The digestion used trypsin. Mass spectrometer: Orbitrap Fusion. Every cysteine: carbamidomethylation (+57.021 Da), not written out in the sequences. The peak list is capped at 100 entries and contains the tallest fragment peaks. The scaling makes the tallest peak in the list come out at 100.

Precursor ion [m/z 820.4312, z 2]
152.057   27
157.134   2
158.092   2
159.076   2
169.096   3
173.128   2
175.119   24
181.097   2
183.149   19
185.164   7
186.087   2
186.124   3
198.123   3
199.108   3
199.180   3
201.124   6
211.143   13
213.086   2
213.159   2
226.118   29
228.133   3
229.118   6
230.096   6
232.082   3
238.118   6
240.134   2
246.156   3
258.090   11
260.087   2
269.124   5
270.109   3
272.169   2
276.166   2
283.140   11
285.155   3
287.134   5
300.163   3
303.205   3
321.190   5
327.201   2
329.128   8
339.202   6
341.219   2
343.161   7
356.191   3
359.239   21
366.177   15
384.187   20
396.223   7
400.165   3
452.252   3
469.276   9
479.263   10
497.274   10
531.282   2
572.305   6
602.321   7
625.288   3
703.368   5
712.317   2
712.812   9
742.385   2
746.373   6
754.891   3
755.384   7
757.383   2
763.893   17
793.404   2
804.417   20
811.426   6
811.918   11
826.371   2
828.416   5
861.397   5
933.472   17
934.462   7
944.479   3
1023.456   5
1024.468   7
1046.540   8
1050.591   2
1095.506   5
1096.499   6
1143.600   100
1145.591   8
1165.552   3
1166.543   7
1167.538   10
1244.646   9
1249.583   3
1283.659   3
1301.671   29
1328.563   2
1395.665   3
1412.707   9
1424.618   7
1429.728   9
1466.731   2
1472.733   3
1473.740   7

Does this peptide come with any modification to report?
No, none.

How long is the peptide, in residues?
16 residues.

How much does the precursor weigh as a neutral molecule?
From (m/z − 1.00728) × 2 we get 1638.848 Da.

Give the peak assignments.
158.092 y1-NH3
159.076 internal-GT
175.119 y1
181.097 internal-TP-H2O
183.149 a2
186.087 internal-QG
198.123 internal-PQ-CO
199.108 internal-TP
201.124 internal-DL-CO
211.143 b2
226.118 internal-PQ
229.118 internal-DL
246.156 y2
269.124 internal-QGT-H2O
283.140 internal-PQG
287.134 internal-QGT
321.190 b3-H2O
339.202 b3
359.239 y3
384.187 internal-PQGT
396.223 b4
469.276 a5
479.263 b5-H2O
497.274 b5
531.282 y5
572.305 y11++
602.321 y6
703.368 y7
754.891 y15-H2O++
755.384 y15-NH3++
763.893 y15++
804.417 y8
811.426 prec-H2O++
811.918 prec-NH3++
933.472 y9
1046.540 y10
1143.600 y11
1244.646 y12
1283.659 y13-H2O
1301.671 y13
1412.707 y14-NH3
1429.728 y14

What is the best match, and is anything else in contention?
LPQGTPIETTAGDLAR
Match confidence: probable
Other contenders: -

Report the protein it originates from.
Transporter, AcrB/AcrD/AcrF family (SPO0921, Q5LUY1, Ruegeria pomeroyi), residues 559 to 574.

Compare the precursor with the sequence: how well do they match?
Calc. m/z 820.4361, error -6.0 ppm.

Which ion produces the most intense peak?
You are looking at y11 at m/z 1143.600, which corresponds to the last 11 residues (PIETTAGDLAR), charge 1+.

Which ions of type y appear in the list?
y1, y2, y3, y5, y6, y7, y8, y9, y10, y11, y12, y13, y14 and y15.